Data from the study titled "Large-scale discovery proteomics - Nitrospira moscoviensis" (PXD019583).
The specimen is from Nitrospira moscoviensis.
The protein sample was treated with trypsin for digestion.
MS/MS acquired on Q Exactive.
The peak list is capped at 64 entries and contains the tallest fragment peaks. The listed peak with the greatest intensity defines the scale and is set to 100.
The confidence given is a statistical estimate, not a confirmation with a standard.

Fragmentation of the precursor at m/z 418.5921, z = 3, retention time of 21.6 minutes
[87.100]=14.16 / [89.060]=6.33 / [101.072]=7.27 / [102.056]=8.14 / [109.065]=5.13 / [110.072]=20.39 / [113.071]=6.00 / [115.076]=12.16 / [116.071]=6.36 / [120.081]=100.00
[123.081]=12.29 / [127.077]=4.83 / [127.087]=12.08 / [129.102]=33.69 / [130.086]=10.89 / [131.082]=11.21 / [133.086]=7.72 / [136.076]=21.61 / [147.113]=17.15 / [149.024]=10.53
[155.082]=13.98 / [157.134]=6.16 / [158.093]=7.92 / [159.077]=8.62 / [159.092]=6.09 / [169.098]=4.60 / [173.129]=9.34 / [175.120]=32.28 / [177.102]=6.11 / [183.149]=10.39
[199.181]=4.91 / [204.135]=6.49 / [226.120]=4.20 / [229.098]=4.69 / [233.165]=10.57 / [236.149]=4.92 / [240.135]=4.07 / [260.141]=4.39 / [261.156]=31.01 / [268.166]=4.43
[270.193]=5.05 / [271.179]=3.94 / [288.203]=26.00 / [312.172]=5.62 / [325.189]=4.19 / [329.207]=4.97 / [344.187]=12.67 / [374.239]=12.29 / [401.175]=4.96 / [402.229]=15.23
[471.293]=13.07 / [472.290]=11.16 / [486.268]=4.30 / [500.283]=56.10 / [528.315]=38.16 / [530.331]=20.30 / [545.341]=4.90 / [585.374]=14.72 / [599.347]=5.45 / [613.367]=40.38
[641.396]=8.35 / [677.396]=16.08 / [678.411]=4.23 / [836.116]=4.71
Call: RLTELIGPLGGK (confidence 99%)
Mods: none
Elemental formula: C56H100N16O16
Monoisotopic mass: 1252.7503 Da
Error: +3.3 ppm
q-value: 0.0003
Organism: Nitrospira moscoviensis
Order taken from the database: R1-L2, T3-E4
Peak labels: 102.056 [Imm-E], 127.087 [b2-NH3++], 129.102 [y1-H2O], 130.086 [y1-NH3], 131.082 [y3++], 147.113 [y1], 204.135 [y2], 236.149 [y5++], 261.156 [y3], 268.166 [int(IGP)], 270.193 [b2], 325.189 [int(GPLG)], 374.239 [y4], 471.293 [y5], 472.290 [a4], 500.283 [b4], 528.315 [y6], 585.374 [a5], 613.367 [b5], 641.396 [y7]